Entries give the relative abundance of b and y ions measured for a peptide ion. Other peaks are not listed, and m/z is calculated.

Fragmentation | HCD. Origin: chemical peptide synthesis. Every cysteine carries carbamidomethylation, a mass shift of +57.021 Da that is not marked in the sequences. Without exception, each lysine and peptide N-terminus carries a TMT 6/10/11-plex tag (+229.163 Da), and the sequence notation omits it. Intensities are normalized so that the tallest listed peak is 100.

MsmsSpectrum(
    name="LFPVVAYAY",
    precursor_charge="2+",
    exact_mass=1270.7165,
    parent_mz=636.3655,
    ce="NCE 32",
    mz_values=np.array([182.08,253.12,343.25,416.18,490.32,587.38,686.44,785.51,856.55,1019.61,1090.65]),
    intensity_values=np.array([11,10,3,1,16,1,65,47,100,12,2]),
    annotation=["y1","y2","b1","y3","b2","b3","b4","b5","b6","b7","b8"]
)

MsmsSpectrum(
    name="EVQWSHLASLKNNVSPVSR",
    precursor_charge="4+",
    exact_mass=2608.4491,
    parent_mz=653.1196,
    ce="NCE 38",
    mz_values=np.array([175.12,262.15,359.21,361.22,458.28,498.76,545.30,555.30,584.34,586.34,590.82,615.36,644.37,656.04,671.90,715.42,750.42,750.94,751.09,758.42,772.42,783.44,807.48,859.45,869.51,872.46,876.01,919.53,996.51,1076.59]),
    intensity_values=np.array([56,5,41,2,62,17,20,8,2,100,5,10,16,3,5,20,3,48,2,10,42,3,37,64,9,15,7,4,4,4]),
    annotation=["y1","y2","b1","y3","b2","b6^2+","y5","b7^2+","y14^3+","b3","b8^2+","y9^2+","y6","b13^3+","y10^2+","y11^2+","b16^3+","y12^2+","y18^3+","y7","b4","b17^3+","y13^2+","b5","b11^2+","y8","y14^2+","y15^2+","b6","y17^2+"]
)

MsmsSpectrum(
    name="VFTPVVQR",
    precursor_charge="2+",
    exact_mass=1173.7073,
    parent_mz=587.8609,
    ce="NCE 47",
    mz_values=np.array([175.12,303.18,329.24,402.25,476.31,501.31,577.35,598.37,674.41,773.48,846.48,872.54]),
    intensity_values=np.array([92,15,72,15,54,4,100,27,4,17,13,6]),
    annotation=["y1","y2","b1","y3","b2","y4","b3","y5","b4","b5","y7","b6"]
)

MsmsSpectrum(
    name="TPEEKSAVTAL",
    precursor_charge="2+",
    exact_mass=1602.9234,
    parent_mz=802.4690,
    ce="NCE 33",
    mz_values=np.array([203.14,304.19,331.22,522.31,557.31,565.83,601.35,650.88,686.36,701.40,736.92,918.58,1047.62,1130.65,1201.68,1273.72,1300.75]),
    intensity_values=np.array([2,4,99,10,11,13,62,100,9,92,74,7,7,2,3,44,3]),
    annotation=["y2","y3","b1","b5^2+","b3","b6^2+","b7^2+","b8^2+","b4","b9^2+","b10^2+","y7","y8","b6","b7","y10","b8"]
)

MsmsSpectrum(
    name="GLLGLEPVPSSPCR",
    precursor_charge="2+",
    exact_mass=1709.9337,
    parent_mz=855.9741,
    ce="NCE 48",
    mz_values=np.array([175.12,287.19,335.15,400.28,432.20,513.36,519.23,570.38,606.27,683.47,703.32,802.39,812.51,899.44,909.56,1008.63,1028.48,1198.59,1311.67]),
    intensity_values=np.array([29,100,2,72,19,37,7,77,2,27,18,2,29,21,6,2,2,4,1]),
    annotation=["y1","b1","y2","b2","y3","b3","y4","b4","y5","b5","y6","y7","b6","y8","b7","b8","y9","y11","y12"]
)

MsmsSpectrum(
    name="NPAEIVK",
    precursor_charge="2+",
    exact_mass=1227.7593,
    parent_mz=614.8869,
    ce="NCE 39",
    mz_values=np.array([344.21,376.28,441.27,475.34,512.30,588.43,641.35,717.47,754.43,788.51,853.50,885.56]),
    intensity_values=np.array([100,58,5,35,13,23,34,16,19,8,13,58]),
    annotation=["b1","y1","b2","y2","b3","y3","b4","y4","b5","y5","b6","y6"]
)

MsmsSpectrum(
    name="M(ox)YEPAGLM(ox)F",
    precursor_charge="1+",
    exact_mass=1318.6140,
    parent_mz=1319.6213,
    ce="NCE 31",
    mz_values=np.array([313.12,377.21,483.23,540.27,554.26,651.32,669.31,766.36,837.40,894.42,1007.51,1154.54]),
    intensity_values=np.array([14,29,3,20,3,67,100,8,24,28,31,5]),
    annotation=["y2","b1","y4","b2","y5","y6","b3","b4","b5","b6","b7","b8"]
)

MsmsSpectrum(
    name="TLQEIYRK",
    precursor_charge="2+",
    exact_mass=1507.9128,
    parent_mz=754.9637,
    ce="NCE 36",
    mz_values=np.array([331.22,376.28,444.30,567.33,572.36,695.44,701.40,808.52,814.49,937.57,1065.63,1133.65,1178.71]),
    intensity_values=np.array([49,100,25,8,25,14,55,28,32,10,23,21,40]),
    annotation=["b1","y1","b2","b7^2+","b3","y3","b4","y4","b5","y5","y6","b7","y7"]
)

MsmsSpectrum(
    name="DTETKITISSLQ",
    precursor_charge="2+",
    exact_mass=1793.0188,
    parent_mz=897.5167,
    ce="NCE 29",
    mz_values=np.array([147.08,260.16,345.20,347.19,434.22,446.24,547.31,559.85,573.84,575.29,610.38,624.37,648.36,676.34,680.91,724.42,767.94,824.48,1033.59,1118.70,1146.68,1219.75,1247.72,1360.81,1447.84,1449.84,1534.87]),
    intensity_values=np.array([19,10,18,3,5,4,3,8,26,9,3,60,3,3,70,63,100,86,6,4,7,4,5,4,2,5,2]),
    annotation=["y1","y2","b1","y3","y4","b2","y5","y8^2+","b6^2+","b3","y9^2+","b7^2+","y6","b4","b8^2+","b9^2+","b10^2+","b11^2+","b5","y8","b6","y9","b7","b8","b9","y11","b10"]
)